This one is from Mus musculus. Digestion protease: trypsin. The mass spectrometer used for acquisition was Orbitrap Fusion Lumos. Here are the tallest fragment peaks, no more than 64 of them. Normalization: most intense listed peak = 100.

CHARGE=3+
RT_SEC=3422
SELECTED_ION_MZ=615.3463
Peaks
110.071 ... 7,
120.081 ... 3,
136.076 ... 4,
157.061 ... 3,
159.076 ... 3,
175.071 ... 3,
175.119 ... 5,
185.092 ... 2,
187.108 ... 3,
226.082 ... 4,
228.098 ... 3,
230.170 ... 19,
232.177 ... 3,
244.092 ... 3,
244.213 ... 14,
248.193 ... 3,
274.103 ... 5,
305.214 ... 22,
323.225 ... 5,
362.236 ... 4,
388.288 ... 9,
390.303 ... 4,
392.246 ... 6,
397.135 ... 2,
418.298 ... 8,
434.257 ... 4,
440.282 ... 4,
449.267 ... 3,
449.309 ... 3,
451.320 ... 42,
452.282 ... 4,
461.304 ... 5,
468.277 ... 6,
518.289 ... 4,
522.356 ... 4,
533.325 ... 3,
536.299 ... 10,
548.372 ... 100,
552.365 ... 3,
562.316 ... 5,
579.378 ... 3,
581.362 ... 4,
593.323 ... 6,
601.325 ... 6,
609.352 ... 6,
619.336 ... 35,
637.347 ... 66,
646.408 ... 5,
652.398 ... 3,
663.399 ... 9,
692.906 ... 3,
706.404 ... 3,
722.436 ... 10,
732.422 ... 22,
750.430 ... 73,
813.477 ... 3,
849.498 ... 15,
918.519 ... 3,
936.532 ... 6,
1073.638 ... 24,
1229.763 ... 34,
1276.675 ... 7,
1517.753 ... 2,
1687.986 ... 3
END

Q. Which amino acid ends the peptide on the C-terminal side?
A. K, that is, lysine.

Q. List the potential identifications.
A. (tmtpro)-SGSTLVSSSADPK(tmtpro) (confident, 99%)

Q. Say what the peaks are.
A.
  157.06 internal SS-H2O
  159.08 internal SA
  175.07 internal SS
  187.11 internal VS
  274.10 internal SAD
  305.21 cleaved tag
  392.25 b1
  449.27 b2
  451.32 y1
  518.29 b3-H2O
  536.30 b3
  548.37 y2
  609.35 a4
  619.34 b4-H2O
  637.35 b4
  663.40 y3
  722.44 a5
  732.42 b5-H2O
  750.43 b5
  849.50 b6
  918.52 b7-H2O
  936.53 b7

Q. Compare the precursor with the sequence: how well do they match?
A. The deviation from the calculated m/z of 615.3467 is -0.7 ppm.

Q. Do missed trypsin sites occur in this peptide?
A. Missed cleavages: none.

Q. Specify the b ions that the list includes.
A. b1, b2, b3, b4, b5, b6 and b7.